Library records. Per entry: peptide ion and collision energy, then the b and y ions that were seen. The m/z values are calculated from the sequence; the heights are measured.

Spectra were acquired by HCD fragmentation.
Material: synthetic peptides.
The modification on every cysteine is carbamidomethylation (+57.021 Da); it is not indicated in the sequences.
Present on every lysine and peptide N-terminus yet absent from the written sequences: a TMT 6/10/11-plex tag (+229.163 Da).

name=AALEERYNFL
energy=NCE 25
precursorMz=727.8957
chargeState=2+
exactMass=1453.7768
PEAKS
279.1703; 14.0 [y2]
301.2073; 42.0 [b1]
372.2444; 26.0 [b2]
450.2610; 33.0 [b6^2]
485.3285; 19.0 [b3]
588.8141; 35.0 [b8^2]
614.3711; 100.0 [b4]
662.3484; 62.0 [b9^2]
712.3777; 25.0 [y5]
743.4137; 30.0 [b5]
841.4203; 74.0 [y6]
970.4629; 10.0 [y7]
1154.5841; 21.0 [y9]
$$$$

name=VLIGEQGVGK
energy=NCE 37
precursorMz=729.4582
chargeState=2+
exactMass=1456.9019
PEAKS
329.2386; 100.0 [b1]
376.2757; 19.0 [y1]
433.2972; 54.0 [y2]
442.3227; 97.0 [b2]
532.3656; 11.0 [y3]
555.4067; 38.0 [b3]
589.3871; 33.0 [y4]
612.4282; 13.0 [b4]
717.4457; 18.0 [y5]
741.4708; 20.0 [b5]
846.4882; 7.0 [y6]
869.5294; 10.0 [b6]
903.5097; 46.0 [y7]
926.5508; 12.0 [b7]
1016.5938; 20.0 [y8]
1025.6193; 8.0 [b8]
1082.6407; 3.0 [b9]
1129.6779; 22.0 [y9]
$$$$

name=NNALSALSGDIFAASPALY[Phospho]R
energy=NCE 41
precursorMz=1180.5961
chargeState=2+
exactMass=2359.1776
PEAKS
175.1190; 46.0 [y1]
344.2131; 61.0 [b1]
418.1486; 10.0 [y2]
458.2561; 82.0 [b2]
529.2932; 100.0 [b3]
531.2327; 16.0 [y3]
642.3773; 48.0 [b4]
699.3226; 41.0 [y5]
729.4092; 38.0 [b5]
800.4464; 30.0 [b6]
857.3917; 10.0 [y7]
913.5305; 23.0 [b7]
928.4288; 22.0 [y8]
1075.4972; 12.0 [y9]
1172.6108; 31.0 [b10]
1188.5813; 23.0 [y10]
$$$$

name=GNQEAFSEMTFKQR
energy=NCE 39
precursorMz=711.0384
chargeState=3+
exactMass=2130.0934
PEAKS
175.1190; 84.2 [y1]
287.1917; 21.1 [b1]
303.1775; 10.5 [y2]
401.2346; 31.6 [b2]
404.2556; 10.5 [y4^2]
454.7794; 10.5 [y5^2]
520.2996; 47.4 [y6^2]
529.2932; 52.6 [b3]
584.8209; 10.5 [y7^2]
628.3370; 21.1 [y8^2]
658.3358; 94.7 [b4]
660.4354; 10.5 [y3]
701.8712; 10.5 [y9^2]
729.3729; 100.0 [b5]
737.3897; 36.8 [y10^2]
801.9110; 10.5 [y11^2]
807.5038; 15.8 [y4]
876.4413; 26.3 [b6]
908.5515; 26.3 [y5]
914.9688; 15.8 [b12^2]
963.4733; 10.5 [b7]
978.9981; 31.6 [b13^2]
1039.5920; 15.8 [y6]
1092.5159; 21.1 [b8]
1255.6666; 15.8 [y8]
1402.7350; 10.5 [y9]
1473.7721; 10.5 [y10]
$$$$

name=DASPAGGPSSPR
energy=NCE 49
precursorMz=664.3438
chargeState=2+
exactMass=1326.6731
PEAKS
175.1190; 31.0 [y1]
272.1717; 36.0 [y2]
345.1971; 100.0 [b1]
359.2037; 8.0 [y3]
364.6879; 4.0 [y8^2]
416.2343; 37.0 [b2]
446.2358; 1.0 [y4]
503.2663; 51.0 [b3]
543.2885; 6.0 [y5]
600.3100; 7.0 [y6]
657.3315; 5.0 [y7]
671.3562; 11.0 [b5]
728.3686; 16.0 [y8]
785.3991; 20.0 [b7]
825.4213; 9.0 [y9]
882.4518; 1.0 [b8]
912.4534; 3.0 [y10]
983.4905; 12.0 [y11]
$$$$

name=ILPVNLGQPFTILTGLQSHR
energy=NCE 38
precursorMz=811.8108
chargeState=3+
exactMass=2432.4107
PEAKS
175.1190; 22.0 [y1]
312.1779; 5.0 [y2]
343.2543; 27.0 [b1]
399.2099; 7.0 [y3]
456.3383; 88.0 [b2]
553.3911; 5.0 [b3]
640.3525; 8.0 [y5]
652.4595; 40.0 [b4]
697.3740; 35.0 [y6]
766.5024; 100.0 [b5]
798.4217; 58.0 [y7]
879.5865; 18.0 [b6]
911.5057; 58.0 [y8]
936.6080; 32.0 [b7]
1024.5898; 22.0 [y9]
1064.6665; 63.0 [b8]
1125.6375; 22.0 [y10]
1272.7059; 11.0 [y11]
1369.7587; 49.0 [y12]
$$$$

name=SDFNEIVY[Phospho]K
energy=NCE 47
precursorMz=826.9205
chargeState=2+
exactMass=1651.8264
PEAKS
317.2022; 22.0 [b1]
376.2757; 27.0 [y1]
432.2292; 100.0 [b2]
579.2976; 20.0 [b3]
619.3054; 11.0 [y2]
693.3405; 40.0 [b4]
718.3738; 8.0 [y3]
822.3831; 50.0 [b5]
831.4579; 2.0 [y4]
935.4672; 10.0 [b6]
1034.5356; 3.0 [b7]
$$$$

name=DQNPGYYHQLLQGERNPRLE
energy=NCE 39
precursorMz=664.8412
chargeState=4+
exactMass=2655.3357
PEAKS
148.0604; 5.0 [y1]
261.1445; 4.0 [y2]
345.1971; 30.0 [b1]
392.7249; 8.0 [y6^2]
417.2456; 1.0 [y3]
473.2557; 44.0 [b2]
485.7569; 4.0 [y8^2]
514.2984; 21.0 [y4]
530.6218; 12.0 [y13^3]
549.7861; 4.0 [y9^2]
584.9762; 1.0 [y14^3]
587.2986; 100.0 [b3]
602.7828; 3.0 [b8^2]
606.3282; 10.0 [y10^2]
628.3413; 8.0 [y5]
639.3306; 2.0 [y15^3]
662.8702; 27.0 [y11^2]
666.8121; 4.0 [b9^2]
684.3514; 5.0 [b4]
690.6887; 2.0 [y17^3]
723.3542; 3.0 [b10^2]
726.8995; 38.0 [y12^2]
741.3729; 42.0 [b5]
784.4424; 3.0 [y6]
795.4290; 29.0 [y13^2]
876.9606; 13.0 [y14^2]
904.4362; 18.0 [b6]
958.4923; 6.0 [y15^2]
970.5065; 1.0 [y8]
987.0031; 6.0 [y16^2]
1035.5294; 4.0 [y17^2]
1067.4995; 6.0 [b7]
$$$$

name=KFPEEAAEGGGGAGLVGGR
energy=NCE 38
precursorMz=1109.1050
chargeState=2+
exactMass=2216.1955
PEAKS
175.1190; 23.0 [y1]
232.1404; 4.0 [y2]
289.1619; 11.0 [y3]
388.2303; 9.0 [y4]
501.3144; 6.0 [y5]
558.3358; 10.0 [y6]
587.4281; 100.0 [b1]
629.3729; 7.0 [y7]
686.3944; 7.0 [y8]
709.3900; 9.0 [b9^2]
734.4965; 29.0 [b2]
737.9008; 9.0 [b10^2]
743.4158; 8.0 [y9]
766.4115; 11.0 [b11^2]
794.9222; 22.0 [b12^2]
800.4373; 8.0 [y10]
830.4408; 11.0 [b13^2]
857.4588; 56.0 [y11]
858.9515; 15.0 [b14^2]
915.4935; 3.0 [b15^2]
960.5919; 11.0 [b4]
986.5014; 10.0 [y12]
1022.0492; 1.0 [b18^2]
1057.5385; 12.0 [y13]
1089.6345; 14.0 [b5]
1128.5756; 34.0 [y14]
1160.6716; 10.0 [b6]
1231.7087; 6.0 [b7]
1257.6182; 20.0 [y15]
1360.7513; 7.0 [b8]
1386.6608; 6.0 [y16]
1417.7727; 3.0 [b9]
1474.7942; 3.0 [b10]
1483.7135; 48.0 [y17]
1531.8157; 2.0 [b11]
1588.8372; 2.0 [b12]
1630.7820; 19.0 [y18]
1659.8743; 1.0 [b13]
1716.8958; 2.0 [b14]
$$$$